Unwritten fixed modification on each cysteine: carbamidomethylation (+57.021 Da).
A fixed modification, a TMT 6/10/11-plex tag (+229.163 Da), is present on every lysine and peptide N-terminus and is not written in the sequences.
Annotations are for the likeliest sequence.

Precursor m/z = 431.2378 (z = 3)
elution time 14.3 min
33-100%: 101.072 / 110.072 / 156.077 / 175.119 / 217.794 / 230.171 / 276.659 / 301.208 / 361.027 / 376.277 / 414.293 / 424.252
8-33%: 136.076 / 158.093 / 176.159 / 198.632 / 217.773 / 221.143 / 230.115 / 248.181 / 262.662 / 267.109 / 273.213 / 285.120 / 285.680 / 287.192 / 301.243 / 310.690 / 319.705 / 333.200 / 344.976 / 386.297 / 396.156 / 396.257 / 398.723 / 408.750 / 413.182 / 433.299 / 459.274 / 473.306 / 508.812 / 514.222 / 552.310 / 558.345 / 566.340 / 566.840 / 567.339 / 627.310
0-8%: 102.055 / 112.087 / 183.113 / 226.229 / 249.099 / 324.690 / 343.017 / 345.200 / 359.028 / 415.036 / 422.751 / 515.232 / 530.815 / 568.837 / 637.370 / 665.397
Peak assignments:
| m/z | ion |
|---|---|
| 156.077 | y1 +H |
| 285.120 | y2 +E |
| 413.182 | y3 +Q |
| 514.222 | y4 +T |
| 627.310 | y5 +L |
| 287.192 | b1 +G |
| 424.252 | b2 +H |
| 552.310 | b3 +Q |
| 276.659 | b3 2+ |
| 665.397 | b4 +L |
| 333.200 | b4 2+ |
| 267.109 | y2-H2O |
| 396.156 | y3-NH3 |
| 324.690 | b4-NH3 2+ |
| 396.257 | a2 |
| 101.072 | imm Q |
| 102.055 | imm E |
| 110.072 | imm H |
| 230.171 | tag ion |
Best candidate: GHQLLTQEH
Confidence: 0.99
Modifications: only the fixed ones
Formula: C53[13C]4H91N16[15N]O17
Error: +2.5 ppm
Backbone bonds with an ion: 8 of 8
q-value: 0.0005
Taxon: Rattus norvegicus
Neutral mass: 1290.692 Da
Peptide ends: one end was not made by the enzyme
Order taken from the database: none

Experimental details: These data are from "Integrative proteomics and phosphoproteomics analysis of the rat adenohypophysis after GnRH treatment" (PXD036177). The sample was prepared from Rattus norvegicus. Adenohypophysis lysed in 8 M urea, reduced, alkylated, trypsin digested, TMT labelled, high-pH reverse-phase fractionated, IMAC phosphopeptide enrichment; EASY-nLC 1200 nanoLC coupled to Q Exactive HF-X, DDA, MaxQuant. Conditions of this sample: material: adenohypophysis; multiplexed conditions: negative control and GnRH (gonadorelin) treated. The proteins were cleaved with trypsin. Fragmented using HCD.